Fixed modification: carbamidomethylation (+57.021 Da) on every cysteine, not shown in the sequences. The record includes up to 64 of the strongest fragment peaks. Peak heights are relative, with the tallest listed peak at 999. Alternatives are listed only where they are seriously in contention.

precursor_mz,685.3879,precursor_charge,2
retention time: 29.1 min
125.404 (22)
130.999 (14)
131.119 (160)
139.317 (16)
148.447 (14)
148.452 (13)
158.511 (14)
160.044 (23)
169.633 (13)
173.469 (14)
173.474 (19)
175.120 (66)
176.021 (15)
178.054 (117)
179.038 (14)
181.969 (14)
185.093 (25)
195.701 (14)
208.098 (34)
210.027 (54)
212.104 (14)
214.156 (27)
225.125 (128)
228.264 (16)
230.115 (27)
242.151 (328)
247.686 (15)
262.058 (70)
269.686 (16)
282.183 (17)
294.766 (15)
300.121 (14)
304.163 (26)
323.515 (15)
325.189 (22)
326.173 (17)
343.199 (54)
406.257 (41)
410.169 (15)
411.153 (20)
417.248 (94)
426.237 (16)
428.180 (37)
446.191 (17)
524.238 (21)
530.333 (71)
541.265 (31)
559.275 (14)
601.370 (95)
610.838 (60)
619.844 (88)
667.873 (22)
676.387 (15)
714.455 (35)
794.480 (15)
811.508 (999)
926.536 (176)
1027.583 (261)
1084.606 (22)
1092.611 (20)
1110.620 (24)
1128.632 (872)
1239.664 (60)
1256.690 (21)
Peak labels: 175.120 is y1, 304.163 is y2, 417.248 is y3, 530.333 is y4, 601.370 is y5, 714.455 is y6, 811.508 is y7, 406.257 is y7^2, 926.536 is y8, 1027.583 is y9, 1128.632 is y10, 1256.690 is y11, 242.151 is b2, 343.199 is b3, 559.275 is b5, 794.480 is y7-NH3, 1110.620 is y10-H2O, 1239.664 is y11-NH3, 619.844 is y11-H2O^2, 225.125 is b2-NH3, 325.189 is b3-H2O, 326.173 is b3-NH3, 426.237 is b4-H2O, 541.265 is b5-H2O, 214.156 is a2, 676.387 is prec-H2O^2, 212.104 is internal QT-H2O, 230.115 is internal QT, 282.183 is internal PLA, 446.191 is internal QTTD
Candidates, best first:
* IQTTDPLAILER	0.99
Modified residues: none
Monoisotopic mass: 1368.7613 Da
Precursor mass error: -0.0 ppm
Share of listed intensity explained: 79%
Bonds covered: 11 of 11
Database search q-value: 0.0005
Organism: Kuenenia stuttgartiensis
Stretches of unproven order: none

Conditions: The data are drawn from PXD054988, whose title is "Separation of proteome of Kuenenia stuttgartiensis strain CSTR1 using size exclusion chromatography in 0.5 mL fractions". Organism(s): Candidatus Kuenenia stuttgartensis. Conditions of this sample: run type: fraction series; strain: CSTR1; material: cell extract; extract: size exclusion fraction F17 (0.5 mL); fraction: F17. Peptides were generated by digestion with trypsin. Spectra were recorded on Orbitrap Fusion using HCD fragmentation.